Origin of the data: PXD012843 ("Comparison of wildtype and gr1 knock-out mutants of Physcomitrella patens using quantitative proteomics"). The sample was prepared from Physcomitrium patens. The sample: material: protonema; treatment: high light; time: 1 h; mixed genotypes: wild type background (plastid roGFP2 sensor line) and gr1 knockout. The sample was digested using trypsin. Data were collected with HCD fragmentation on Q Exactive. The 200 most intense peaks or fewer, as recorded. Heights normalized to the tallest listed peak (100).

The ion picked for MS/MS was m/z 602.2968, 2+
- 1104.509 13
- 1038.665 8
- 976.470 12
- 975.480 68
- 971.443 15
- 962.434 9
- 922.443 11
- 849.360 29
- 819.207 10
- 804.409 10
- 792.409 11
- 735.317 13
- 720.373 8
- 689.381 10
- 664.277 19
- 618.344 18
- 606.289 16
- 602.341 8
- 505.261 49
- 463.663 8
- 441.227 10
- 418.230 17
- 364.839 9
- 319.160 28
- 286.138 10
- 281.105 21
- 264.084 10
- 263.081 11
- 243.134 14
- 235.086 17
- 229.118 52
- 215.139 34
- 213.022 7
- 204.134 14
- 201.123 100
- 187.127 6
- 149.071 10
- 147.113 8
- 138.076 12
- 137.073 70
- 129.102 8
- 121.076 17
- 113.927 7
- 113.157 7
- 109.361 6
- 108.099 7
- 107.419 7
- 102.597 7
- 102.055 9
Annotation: a2+ = 201.123 | y10+ = 975.480 | b2+ = 229.118 | y5+ = 505.261 | y3+ = 319.160 | y6+ = 618.344 | y4+ = 418.230 | y2+ = 204.134 | y11+ = 1104.509 | y8+ = 804.409 | y7+ = 689.381 | b3+ = 286.138 | immonium E = 102.055 | y1-H2O+ = 129.102 | y1+ = 147.113
Suggested sequence: VEGNDAISVDGK [confident]
Mods: none
Monoisotopic mass: 1202.5779 Da
Error: +1.0 ppm
Bonds covered: 11 of 11
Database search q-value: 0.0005
Observed mass: 1202.579 Da
Probably mixed in: ELINAADEDSK, 2+, precursor 602.79. Ions: b2+ = 243.134 | y6+ = 664.277 | y7+ = 735.317 | y8+ = 849.360 | y9+ = 962.434